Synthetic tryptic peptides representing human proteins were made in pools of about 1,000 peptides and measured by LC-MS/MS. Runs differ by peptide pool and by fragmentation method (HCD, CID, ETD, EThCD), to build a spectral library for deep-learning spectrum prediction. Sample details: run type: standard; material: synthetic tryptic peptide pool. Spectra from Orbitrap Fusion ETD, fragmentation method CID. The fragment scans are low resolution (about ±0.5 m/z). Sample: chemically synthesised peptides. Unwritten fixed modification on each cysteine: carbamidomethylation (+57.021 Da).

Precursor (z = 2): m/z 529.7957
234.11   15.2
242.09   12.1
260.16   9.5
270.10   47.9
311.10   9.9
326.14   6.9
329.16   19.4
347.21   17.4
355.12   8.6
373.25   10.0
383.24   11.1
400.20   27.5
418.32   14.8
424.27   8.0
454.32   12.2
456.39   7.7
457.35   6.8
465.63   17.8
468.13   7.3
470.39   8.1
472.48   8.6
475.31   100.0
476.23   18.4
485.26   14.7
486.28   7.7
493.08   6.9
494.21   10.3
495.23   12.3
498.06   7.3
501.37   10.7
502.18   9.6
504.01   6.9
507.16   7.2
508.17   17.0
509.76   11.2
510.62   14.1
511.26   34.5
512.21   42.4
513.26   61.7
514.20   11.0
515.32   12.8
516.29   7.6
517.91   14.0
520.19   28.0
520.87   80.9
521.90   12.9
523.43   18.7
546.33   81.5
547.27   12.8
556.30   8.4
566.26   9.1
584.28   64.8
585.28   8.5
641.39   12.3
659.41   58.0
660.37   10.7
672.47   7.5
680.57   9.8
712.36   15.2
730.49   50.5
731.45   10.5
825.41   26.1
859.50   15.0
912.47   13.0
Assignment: AGAEALAGALSK (99%)
PTMs: none
Chemical formula: C45H79N13O16
Precursor error: +0.1 ppm
Share of listed intensity explained: 62%
Bonds covered: 9 of 11
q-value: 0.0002
Observed mass: 1057.577 Da
Order taken from the database: A1-A3
Fragment assignments:
234.11   15.2 (y2)
242.09   12.1 (n/a)
260.16   9.5 (n/a)
270.10   47.9 (n/a)
311.10   9.9 (b4-H2O)
326.14   6.9 (n/a)
329.16   19.4 (b4)
347.21   17.4 (y3)
355.12   8.6 (n/a)
373.25   10.0 (n/a)
383.24   11.1 (n/a)
400.20   27.5 (b5)
418.32   14.8 (y4)
424.27   8.0 (n/a)
454.32   12.2 (n/a)
456.39   7.7 (n/a)
457.35   6.8 (n/a)
465.63   17.8 (n/a)
468.13   7.3 (n/a)
470.39   8.1 (n/a)
472.48   8.6 (n/a)
475.31   100.0 (y5)
476.23   18.4 (y5 13C)
485.26   14.7 (a6 or y11-H2O++)
486.28   7.7 (n/a)
493.08   6.9 (n/a)
494.21   10.3 (n/a)
495.23   12.3 (b6-H2O)
498.06   7.3 (n/a)
501.37   10.7 (n/a)
502.18   9.6 (n/a)
504.01   6.9 (n/a)
507.16   7.2 (n/a)
508.17   17.0 (n/a)
509.76   11.2 (n/a)
510.62   14.1 (n/a)
511.26   34.5 (n/a)
512.21   42.4 (n/a)
513.26   61.7 (b6)
514.20   11.0 (b6 13C)
515.32   12.8 (n/a)
516.29   7.6 (n/a)
517.91   14.0 (n/a)
520.19   28.0 (n/a)
520.87   80.9 (p-H2O++)
521.90   12.9 (n/a)
523.43   18.7 (n/a)
546.33   81.5 (y6)
547.27   12.8 (y6 13C)
556.30   8.4 (n/a)
566.26   9.1 (b7-H2O)
584.28   64.8 (b7)
585.28   8.5 (b7 13C)
641.39   12.3 (b8 or y7-H2O)
659.41   58.0 (y7)
660.37   10.7 (y7 13C)
672.47   7.5 (n/a)
680.57   9.8 (n/a)
712.36   15.2 (b9)
730.49   50.5 (y8)
731.45   10.5 (y8 13C)
825.41   26.1 (b10)
859.50   15.0 (y9)
912.47   13.0 (b11)